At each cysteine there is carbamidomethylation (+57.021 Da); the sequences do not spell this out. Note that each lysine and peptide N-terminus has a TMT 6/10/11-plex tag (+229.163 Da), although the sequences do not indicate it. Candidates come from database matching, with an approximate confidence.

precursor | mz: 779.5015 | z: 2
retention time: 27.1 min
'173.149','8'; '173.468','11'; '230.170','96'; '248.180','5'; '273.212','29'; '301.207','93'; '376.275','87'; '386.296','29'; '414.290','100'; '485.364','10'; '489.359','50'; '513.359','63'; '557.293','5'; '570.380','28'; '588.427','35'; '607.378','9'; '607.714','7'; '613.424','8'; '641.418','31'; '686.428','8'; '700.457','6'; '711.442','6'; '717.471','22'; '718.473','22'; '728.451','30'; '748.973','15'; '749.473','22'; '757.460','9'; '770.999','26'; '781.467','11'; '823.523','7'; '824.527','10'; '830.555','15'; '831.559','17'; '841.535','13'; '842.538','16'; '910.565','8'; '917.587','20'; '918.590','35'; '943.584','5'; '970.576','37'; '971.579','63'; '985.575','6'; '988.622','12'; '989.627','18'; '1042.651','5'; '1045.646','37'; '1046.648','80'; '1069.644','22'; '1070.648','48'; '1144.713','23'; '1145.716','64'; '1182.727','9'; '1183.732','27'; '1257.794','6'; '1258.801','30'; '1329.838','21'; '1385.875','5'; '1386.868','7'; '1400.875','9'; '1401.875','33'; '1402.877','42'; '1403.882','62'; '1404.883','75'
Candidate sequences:
1) AIVGASLEVIK (confidence 99%)
Elemental formula: C66[13C]8H130N14[15N]2O19
Error: -1.5 ppm
Matched intensity: 52%
Cleavages seen: 10 of 10
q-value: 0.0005
What each peak is: 230.170 whole tag; 273.212 a1; 301.207 b1; 376.275 y1; 386.296 a2; 414.290 b2; 485.364 a3; 489.359 y2; 513.359 b3; 570.380 b4; 588.427 y3; 613.424 a5; 641.418 b5; 700.457 a6; 717.471 y4; 728.451 b6; 823.523 b7-H2O; 830.555 y5; 841.535 b7; 917.587 y6; 970.576 b8; 988.622 y7; 1045.646 y8; 1069.644 b9; 1144.713 y9; 1182.727 b10; 1257.794 y10

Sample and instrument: Sample species: Thermochaetoides thermophila. Recorded for this sample: strain: CGMCC 3.17990; material: mycelium; medium: CCM medium; time: 3 days growth; temperature: 30, 50 and 55 °C mixed in one TMT set; fraction: 16. The proteins were cleaved with trypsin. Acquired on Q Exactive Plus with HCD.